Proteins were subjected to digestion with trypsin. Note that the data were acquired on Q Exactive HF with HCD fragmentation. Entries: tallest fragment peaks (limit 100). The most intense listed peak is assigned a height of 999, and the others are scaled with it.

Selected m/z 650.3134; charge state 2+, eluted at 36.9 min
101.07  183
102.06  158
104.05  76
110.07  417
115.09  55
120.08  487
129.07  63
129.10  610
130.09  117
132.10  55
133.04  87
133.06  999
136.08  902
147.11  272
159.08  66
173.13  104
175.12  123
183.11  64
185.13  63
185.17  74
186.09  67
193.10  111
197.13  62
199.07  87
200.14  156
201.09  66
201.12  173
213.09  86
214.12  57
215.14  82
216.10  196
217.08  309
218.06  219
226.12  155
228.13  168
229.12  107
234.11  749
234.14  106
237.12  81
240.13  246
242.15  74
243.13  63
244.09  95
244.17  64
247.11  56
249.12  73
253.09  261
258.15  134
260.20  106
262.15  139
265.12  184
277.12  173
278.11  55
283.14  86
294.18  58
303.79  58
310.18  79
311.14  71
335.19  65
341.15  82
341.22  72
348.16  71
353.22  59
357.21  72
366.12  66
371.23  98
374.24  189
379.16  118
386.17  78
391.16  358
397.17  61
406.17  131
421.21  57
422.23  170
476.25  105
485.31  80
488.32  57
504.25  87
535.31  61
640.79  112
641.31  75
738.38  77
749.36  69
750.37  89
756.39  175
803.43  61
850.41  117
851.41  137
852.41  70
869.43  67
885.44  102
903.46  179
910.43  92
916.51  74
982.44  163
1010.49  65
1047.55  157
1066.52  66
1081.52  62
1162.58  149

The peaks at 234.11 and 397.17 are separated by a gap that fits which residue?
The two peaks differ by 163.06; this matches tyrosine (Y), residue mass 163.06.

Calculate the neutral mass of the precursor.
First m/z − 1.00728, then × 2: 1298.612 Da.

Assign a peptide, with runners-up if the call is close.
EKINAAEFYTN (secure)

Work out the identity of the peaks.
{"133.06": "y1+", "234.11": "y2+", "397.17": "y3+", "258.15": "b2+", "371.23": "b3+", "756.39": "b7+", "903.46": "b8+", "1066.52": "b9+", "216.10": "y2-H2O+", "217.08": "y2-NH3+", "379.16": "y3-H2O+", "240.13": "b2-H2O+", "353.22": "b3-H2O+", "738.38": "b7-H2O+", "885.44": "b8-H2O+", "102.06": "a1+", "641.31": "precursor-H2O++", "348.16": "int AEF", "386.17": "int NAAE", "120.08": "imm. F", "136.08": "imm. Y"}